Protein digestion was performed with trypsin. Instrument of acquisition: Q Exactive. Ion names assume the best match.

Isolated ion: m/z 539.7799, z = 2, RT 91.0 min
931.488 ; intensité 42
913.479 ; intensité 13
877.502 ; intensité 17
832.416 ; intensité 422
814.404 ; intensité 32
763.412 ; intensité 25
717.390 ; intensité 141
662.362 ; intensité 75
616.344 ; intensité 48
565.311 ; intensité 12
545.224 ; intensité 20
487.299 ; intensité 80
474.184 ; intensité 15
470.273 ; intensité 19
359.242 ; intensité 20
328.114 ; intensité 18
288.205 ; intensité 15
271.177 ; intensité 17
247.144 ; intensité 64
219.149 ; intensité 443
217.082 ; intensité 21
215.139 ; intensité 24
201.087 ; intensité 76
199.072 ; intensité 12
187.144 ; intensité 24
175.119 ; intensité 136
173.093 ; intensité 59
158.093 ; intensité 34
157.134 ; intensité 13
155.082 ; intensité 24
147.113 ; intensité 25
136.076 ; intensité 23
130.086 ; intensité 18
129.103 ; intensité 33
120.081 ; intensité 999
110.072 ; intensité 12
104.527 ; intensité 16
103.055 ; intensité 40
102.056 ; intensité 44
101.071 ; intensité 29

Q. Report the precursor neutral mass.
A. Multiplying (m/z − 1.00728) by 2 gives a neutral mass of 1077.545 Da.

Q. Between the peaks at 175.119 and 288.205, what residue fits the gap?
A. Gap: 113.086 | Match: leucine or isoleucine (L/I) | Residue mass: 113.084

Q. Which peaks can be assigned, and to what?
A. 175.119 y(1) +R, 288.205 y(2) +L, 359.242 y(3) +A, 487.299 y(4) +Q, 616.344 y(5) +E, 717.390 y(6) +T, 832.416 y(7) +D, 931.488 y(8) +V, 247.144 b(2) +FV, 158.093 y(1)-17, 271.177 y(2)-17, 470.273 y(4)-17, 814.404 y(7)-18, 913.479 y(8)-18, 219.149 a(2), 199.072 internal-DT-18, 217.082 internal-DT, 474.184 internal-DTEQ, 101.071 imm Q, 102.056 imm E, 120.081 imm F

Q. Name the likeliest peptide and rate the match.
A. FVDTEQALR
Reliability: 99%

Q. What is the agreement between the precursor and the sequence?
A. The calculated m/z is 539.7800, so the error is -0.2 ppm.

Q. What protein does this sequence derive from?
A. Formate-dependent phosphoribosylglycinamide formyltransferase (purT, Q7WEY0), residues 140 to 148.

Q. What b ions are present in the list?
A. b2.